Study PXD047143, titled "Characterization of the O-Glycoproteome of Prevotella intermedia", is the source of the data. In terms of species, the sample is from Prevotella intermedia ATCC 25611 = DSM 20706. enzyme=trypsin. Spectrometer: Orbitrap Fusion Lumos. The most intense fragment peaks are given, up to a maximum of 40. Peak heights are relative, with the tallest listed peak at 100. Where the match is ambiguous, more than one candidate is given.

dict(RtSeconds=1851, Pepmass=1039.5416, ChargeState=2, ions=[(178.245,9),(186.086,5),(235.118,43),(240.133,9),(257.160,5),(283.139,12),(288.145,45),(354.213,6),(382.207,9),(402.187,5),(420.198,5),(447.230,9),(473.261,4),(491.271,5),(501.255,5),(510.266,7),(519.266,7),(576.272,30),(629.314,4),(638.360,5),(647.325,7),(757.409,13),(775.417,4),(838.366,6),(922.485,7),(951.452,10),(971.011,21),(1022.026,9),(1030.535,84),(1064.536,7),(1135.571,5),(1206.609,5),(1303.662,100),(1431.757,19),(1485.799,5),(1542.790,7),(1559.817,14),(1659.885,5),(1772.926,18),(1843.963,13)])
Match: HPANVQKPAAILFDEQSGR
Est. probability: 99%
PTMs: none; Elemental formula: C91H144N28O28; Explained intensity: 95%; Order taken from the database: F13-D14, Q16-R19
Peak assignments: internal-AN 186.086, b2 235.118, internal-PAA 240.133, internal-QK 257.160, internal-PAN 283.139, b3-H2O 288.145, internal-QKP 354.213, internal-PANV 382.207, b4-H2O 402.187, b4 420.198, y4 447.230, a5 491.271, b5-H2O 501.255, internal-PANVQ 510.266, b5 519.266, y5 576.272, b6-H2O 629.314, internal-PANVQK 638.360, b6 647.325, b7-H2O 757.409, b7 775.417, y7 838.366, y17++ 922.485, y8 951.452, y18++ 971.011, precursor-H2O++ 1030.535, y9 1064.536, y10 1135.571, y11 1206.609, y12 1303.662, y13 1431.757, y14-NH3 1542.790, y14 1559.817, y16 1772.926, y17 1843.963